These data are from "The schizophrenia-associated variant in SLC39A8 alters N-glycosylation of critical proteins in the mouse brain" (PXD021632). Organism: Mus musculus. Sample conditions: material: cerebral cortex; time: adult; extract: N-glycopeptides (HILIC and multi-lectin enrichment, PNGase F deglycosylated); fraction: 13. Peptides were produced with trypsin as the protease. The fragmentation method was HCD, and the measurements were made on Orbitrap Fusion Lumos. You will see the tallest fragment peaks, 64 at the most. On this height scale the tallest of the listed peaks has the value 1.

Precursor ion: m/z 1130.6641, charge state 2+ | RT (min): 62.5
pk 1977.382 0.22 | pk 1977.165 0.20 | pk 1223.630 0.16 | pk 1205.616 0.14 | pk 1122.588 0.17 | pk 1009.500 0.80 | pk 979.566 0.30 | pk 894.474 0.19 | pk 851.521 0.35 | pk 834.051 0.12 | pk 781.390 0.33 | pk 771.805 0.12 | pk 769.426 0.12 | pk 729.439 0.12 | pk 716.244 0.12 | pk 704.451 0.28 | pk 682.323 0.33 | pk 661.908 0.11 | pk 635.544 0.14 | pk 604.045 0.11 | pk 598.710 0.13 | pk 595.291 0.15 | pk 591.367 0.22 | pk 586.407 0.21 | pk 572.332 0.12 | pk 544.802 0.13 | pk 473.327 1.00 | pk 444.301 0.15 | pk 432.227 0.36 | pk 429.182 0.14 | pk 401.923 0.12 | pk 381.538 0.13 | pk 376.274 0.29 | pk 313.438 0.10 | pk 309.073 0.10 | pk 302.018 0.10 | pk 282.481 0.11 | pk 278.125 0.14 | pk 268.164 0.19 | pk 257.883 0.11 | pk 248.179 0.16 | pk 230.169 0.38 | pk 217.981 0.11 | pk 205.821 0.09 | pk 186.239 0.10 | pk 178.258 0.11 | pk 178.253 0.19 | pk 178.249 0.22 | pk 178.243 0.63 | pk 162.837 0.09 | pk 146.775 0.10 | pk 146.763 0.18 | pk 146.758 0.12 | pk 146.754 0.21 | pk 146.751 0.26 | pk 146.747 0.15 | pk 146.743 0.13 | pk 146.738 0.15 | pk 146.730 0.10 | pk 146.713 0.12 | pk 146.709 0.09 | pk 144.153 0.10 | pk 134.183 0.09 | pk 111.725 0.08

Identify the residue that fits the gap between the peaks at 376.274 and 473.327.
Delta = 97.053; match: proline (P) (residue mass 97.053).

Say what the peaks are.
* 376.274 = y1
* 473.327 = y2
* 586.407 = y3
* 432.227 = b2
* 595.291 = b3
* 682.323 = b4
* 781.390 = b5
* 894.474 = b6
* 1009.500 = b7
* 1122.588 = b8
* 1223.630 = b9
* 1205.616 = b9-H2O
* 268.164 = int PVA
* 230.169 = tag ion

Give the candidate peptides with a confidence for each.
[TMT6plex]-SN[Deamidated]YSVIDLTPVAAILPK[TMT6plex]
Probability: 0.98